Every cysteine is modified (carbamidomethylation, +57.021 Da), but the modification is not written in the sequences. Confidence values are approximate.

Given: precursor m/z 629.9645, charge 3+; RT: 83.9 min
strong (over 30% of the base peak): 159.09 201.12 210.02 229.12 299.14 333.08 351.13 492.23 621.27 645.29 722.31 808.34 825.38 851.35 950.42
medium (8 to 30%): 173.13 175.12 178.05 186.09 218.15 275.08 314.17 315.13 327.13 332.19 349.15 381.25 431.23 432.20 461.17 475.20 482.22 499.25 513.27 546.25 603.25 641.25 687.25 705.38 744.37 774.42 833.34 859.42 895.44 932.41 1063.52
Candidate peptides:
  YYNAELAIVETECNAK (0.99)
Modifications: only the fixed ones
Formula: C82H126N20O29S
Error: -0.2 ppm
Intensity explained: 63%
Taxon: Salmo salar
Observed mass: 1886.872 Da
Peptide ends: one end was not made by the enzyme
Residues the ladder does not order: N3-E5, L6-A7, A15-K16
Peak annotations:
| m/z | ion |
|---|---|
| 722.31 | y_6 |
| 851.35 | y_7 |
| 950.42 | y_8 |
| 201.12 | y_2-NH3 |
| 299.14 | a_2 |
| 492.23 | y_4 |
| 621.27 | y_5 |
| 229.12 | internal-VE |
| 808.34 | b_7-NH3 |
| 825.38 | b_7 |
| 275.08 | internal-CN |
| 186.09 | internal-NA |
| 332.19 | y_3 |
| 349.15 | internal-YNA |
| 315.13 | internal-NAE |
| 833.34 | y_7-H2O |
| 1063.52 | y_9 |
| 218.15 | y_2 |
| 932.41 | y_8-H2O |
| 327.13 | b_2 |
| 314.17 | internal-AEL |
| 603.25 | y_5-H2O |
| 641.25 | b_5 |
| 475.20 | y_4-NH3 |

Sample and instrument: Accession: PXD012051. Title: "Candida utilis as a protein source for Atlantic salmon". Origin (species): Salmo salar. Conditions of this sample: material: blood plasma. Digestion protease: trypsin. The data come from Q Exactive.